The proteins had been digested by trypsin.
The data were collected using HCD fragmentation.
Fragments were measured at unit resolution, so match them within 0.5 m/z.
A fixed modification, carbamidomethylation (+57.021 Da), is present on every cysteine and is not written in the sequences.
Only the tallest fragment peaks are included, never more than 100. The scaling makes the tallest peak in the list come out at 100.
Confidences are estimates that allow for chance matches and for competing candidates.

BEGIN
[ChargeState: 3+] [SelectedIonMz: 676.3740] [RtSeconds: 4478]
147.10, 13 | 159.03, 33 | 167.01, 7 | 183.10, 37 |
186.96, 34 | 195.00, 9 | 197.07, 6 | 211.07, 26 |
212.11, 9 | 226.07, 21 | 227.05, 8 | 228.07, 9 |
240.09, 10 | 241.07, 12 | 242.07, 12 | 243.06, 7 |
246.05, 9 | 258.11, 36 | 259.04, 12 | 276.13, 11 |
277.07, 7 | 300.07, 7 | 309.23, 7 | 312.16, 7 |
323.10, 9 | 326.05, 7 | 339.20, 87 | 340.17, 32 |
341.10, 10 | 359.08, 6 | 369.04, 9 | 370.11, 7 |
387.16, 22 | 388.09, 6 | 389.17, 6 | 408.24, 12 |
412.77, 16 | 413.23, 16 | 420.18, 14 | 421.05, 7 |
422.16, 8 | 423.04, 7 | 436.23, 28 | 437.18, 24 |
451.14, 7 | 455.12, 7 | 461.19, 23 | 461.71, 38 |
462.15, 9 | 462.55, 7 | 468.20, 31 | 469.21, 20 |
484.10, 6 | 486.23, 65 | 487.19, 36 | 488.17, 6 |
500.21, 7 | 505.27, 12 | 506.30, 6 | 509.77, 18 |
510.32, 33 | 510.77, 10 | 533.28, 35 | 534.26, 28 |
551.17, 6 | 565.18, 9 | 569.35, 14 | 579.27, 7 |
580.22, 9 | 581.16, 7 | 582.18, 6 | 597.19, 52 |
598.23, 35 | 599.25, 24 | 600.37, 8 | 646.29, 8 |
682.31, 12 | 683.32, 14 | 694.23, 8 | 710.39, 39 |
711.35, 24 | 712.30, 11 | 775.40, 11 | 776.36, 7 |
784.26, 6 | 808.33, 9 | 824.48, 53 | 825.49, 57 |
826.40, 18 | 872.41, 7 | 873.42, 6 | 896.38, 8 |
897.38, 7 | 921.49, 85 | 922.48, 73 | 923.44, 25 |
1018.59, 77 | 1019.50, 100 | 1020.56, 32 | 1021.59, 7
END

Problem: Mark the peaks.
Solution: 147.10 -> y1 +K; 276.13 -> y2 +E; 389.17 -> y3 +L; 486.23 -> y4 +P; 824.48 -> y7 +PQL; 412.77 -> y7²⁺; 921.49 -> y8 +P; 1018.59 -> y9 +P; 509.77 -> y9²⁺; 186.96 -> b2 +DA; 896.38 -> b8; 505.27 -> b9²⁺ +L; 159.03 -> a2

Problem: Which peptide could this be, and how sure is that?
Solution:
1) DAIPLQEELPPPQLPLEK, 0.99

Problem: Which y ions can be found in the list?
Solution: y1, y2, y3, y4, y7, y8 and y9.

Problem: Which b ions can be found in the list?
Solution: b2, b8 and b9.

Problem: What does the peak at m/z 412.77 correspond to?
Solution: Peak m/z 412.77 -> y7²⁺: the last 7 residues (PQLPLEK), charge 2+.